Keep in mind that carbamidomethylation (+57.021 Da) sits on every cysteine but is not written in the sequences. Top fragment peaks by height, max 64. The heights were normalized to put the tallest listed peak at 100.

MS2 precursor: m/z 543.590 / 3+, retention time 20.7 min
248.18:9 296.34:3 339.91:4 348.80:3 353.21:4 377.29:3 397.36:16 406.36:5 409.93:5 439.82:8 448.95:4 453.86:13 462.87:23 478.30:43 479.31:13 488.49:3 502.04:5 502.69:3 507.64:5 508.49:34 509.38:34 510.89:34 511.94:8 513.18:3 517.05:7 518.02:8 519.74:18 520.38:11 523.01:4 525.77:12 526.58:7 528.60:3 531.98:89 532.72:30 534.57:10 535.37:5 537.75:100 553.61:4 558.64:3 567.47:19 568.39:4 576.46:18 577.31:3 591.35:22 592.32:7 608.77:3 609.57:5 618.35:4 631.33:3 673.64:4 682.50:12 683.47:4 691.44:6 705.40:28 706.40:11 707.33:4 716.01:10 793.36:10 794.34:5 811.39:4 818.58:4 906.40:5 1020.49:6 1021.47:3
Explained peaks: {"parent-H2O³⁺": 537.75, "y9²⁺": 531.98, "y4": 478.30, "b8-H2O²⁺": 510.89, "y6": 705.40, "b7²⁺": 462.87, "y5": 591.35, "b9-H2O²⁺": 567.47, "b9²⁺": 576.46, "b8²⁺": 519.74, "b6-H2O²⁺": 397.36, "b7-H2O²⁺": 453.86, "y4+i": 479.31, "y6+i": 706.40, "b6-H2O": 793.36, "y2": 248.18, "y5+i": 592.32, "b11²⁺": 691.44, "b6-H2O+i": 794.34, "b6²⁺": 406.36, "b7-H2O": 906.40, "y7²⁺": 409.93, "y7": 818.58, "y6²⁺": 353.21, "b6": 811.39, "y3": 377.29}
Ranking:
* EHHYEDLNITETK, 99%
Mods: none
Chemical formula: C70H105N19O26
Monoisotopic mass: 1627.7478 Da
Intensity explained: 65%
Bonds covered: 7 of 12
Precursor neutral mass: 1627.748 Da

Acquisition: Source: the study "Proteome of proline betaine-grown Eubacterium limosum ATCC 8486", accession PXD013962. Sample species: Eubacterium limosum. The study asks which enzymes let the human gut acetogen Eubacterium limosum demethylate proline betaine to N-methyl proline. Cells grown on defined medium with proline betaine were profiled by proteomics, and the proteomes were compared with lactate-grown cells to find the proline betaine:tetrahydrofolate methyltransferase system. Enzyme used for proteolysis: trypsin. Instrument used: Orbitrap Fusion. Fragments were measured at unit resolution, so match them within 0.5 m/z.